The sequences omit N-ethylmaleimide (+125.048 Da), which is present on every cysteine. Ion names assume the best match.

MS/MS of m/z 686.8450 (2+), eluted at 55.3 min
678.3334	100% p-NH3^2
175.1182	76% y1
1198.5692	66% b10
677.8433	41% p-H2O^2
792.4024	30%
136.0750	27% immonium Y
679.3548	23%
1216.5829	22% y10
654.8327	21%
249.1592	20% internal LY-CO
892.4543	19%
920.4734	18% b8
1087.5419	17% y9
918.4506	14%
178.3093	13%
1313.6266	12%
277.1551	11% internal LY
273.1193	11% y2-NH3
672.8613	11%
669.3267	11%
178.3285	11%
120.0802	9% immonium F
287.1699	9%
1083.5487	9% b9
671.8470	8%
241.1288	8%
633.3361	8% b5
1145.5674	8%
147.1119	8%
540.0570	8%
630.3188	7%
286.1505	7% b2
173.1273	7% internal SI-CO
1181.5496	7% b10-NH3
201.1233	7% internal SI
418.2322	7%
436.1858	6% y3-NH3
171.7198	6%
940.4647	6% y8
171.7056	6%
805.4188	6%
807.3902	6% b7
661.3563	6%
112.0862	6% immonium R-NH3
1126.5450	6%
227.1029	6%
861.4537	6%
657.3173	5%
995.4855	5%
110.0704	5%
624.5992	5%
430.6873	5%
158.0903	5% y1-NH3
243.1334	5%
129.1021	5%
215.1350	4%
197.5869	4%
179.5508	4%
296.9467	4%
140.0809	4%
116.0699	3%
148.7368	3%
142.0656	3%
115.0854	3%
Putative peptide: REFSISSLYDR
Assignment confidence: firm
Other contenders: none found
Monoisotopic mass: 1371.6783 Da
Mass error: -2.1 ppm
Share of listed intensity explained: 59%
Neutral mass: 1371.675 Da
Stretches of unproven order: S4-I5

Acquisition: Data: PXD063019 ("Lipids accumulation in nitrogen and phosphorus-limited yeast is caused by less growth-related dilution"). Species listed for the study: Yarrowia lipolytica and Rhodotorula toruloides. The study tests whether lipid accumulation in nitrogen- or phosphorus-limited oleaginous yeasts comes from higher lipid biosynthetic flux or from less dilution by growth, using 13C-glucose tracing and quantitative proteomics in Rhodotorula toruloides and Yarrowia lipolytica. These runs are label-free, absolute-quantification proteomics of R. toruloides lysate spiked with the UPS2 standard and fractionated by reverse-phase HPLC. The sample: strain: IFO0880; material: cells; method: label-free data-dependent acquisition, Orbitrap Fusion Lumos. Digestion was done with trypsin. MS/MS fragmentation: HCD.